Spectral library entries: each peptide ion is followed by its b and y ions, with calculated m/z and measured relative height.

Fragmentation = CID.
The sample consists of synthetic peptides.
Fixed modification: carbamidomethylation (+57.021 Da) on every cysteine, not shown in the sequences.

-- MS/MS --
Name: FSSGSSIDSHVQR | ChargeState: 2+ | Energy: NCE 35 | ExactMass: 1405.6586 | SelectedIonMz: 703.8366
Peak m/z	RelativeIntensity	assignment
235.108	3	b2+
303.178	22	y2+
322.140	2	b3+
371.186	1	y6++
379.161	2	b4+
402.246	22	y3+
466.193	4	b5+
471.244	5	y8++
503.217	1	b10++
514.760	8	y9++
539.305	26	y4+
543.270	27	y10++
552.751	1	b11++
553.225	2	b6+
586.786	100	y11++
616.781	1	b12++
626.337	78	y5+
630.302	45	y12++
666.309	5	b7+
741.364	97	y6+
781.336	15	b8+
854.448	35	y7+
868.368	3	b9+
941.480	46	y8+
1005.427	13	b10+
1028.512	17	y9+
1085.533	16	y10+
1104.496	22	b11+
1172.565	12	y11+
1232.554	14	b12+
1259.597	2	y12+

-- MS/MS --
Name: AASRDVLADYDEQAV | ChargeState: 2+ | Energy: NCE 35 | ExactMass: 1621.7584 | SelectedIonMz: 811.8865
Peak m/z	RelativeIntensity	assignment
317.182	2	y3+
357.201	1	b7++
386.215	1	b4+
446.225	1	y4+
450.233	1	b9++
501.242	2	b5+
531.764	1	b10++
561.251	4	y5+
589.278	3	b11++
600.310	14	b6+
653.799	5	b12++
697.333	4	y12++
713.394	31	b7+
717.828	39	b13++
724.315	11	y6+
740.849	3	y13++
753.347	100	b14++
776.368	1	y14++
784.431	32	b8+
839.342	9	y7+
899.458	22	b9+
910.379	14	y8+
1023.463	10	y9+
1062.521	18	b10+
1122.531	1	y10+
1177.548	9	b11+
1237.558	1	y11+
1306.591	9	b12+
1393.659	1	y12+
1434.650	3	b13+
1505.687	1	b14+

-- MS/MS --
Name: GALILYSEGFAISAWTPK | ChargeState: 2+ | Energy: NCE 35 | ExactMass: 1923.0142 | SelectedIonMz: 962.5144
Peak m/z	RelativeIntensity	assignment
345.213	56	y3+
355.234	4	b4+
468.318	9	b5+
531.293	12	y4+
539.290	1	y10++
602.330	29	y5+
631.381	11	b6+
647.327	1	y12++
689.362	100	y6+
718.413	4	b7+
728.859	1	y13++
785.401	2	y14++
802.446	35	y7+
841.943	2	y15++
847.456	15	b8+
873.483	34	y8+
904.477	10	b9+
1020.551	21	y9+
1051.546	16	b10+
1077.573	41	y10+
1122.583	26	b11+
1206.615	13	y11+
1235.667	57	b12+
1293.647	26	y12+
1322.699	17	b13+
1393.736	8	b14+
1456.711	16	y13+
1569.795	6	y14+
1579.816	51	b15+
1680.863	21	b16+
1682.879	16	y15+
1777.916	1	b17+
1795.963	1	y16+

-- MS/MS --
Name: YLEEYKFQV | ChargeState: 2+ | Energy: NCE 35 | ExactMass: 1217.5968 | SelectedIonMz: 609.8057
Peak m/z	RelativeIntensity	assignment
246.145	3	y2+
261.158	1	y4++
277.155	43	b2+
393.213	7	y3+
406.197	16	b3+
407.211	2	y6++
413.703	1	b6++
471.732	5	y7++
487.237	1	b7++
521.308	20	y4+
528.274	6	y8++
535.240	23	b4+
551.266	64	b8++
684.372	33	y5+
698.303	19	b5+
813.414	36	y6+
826.398	8	b6+
942.457	100	y7+
973.467	15	b7+
1055.541	3	y8+
1101.525	12	b8+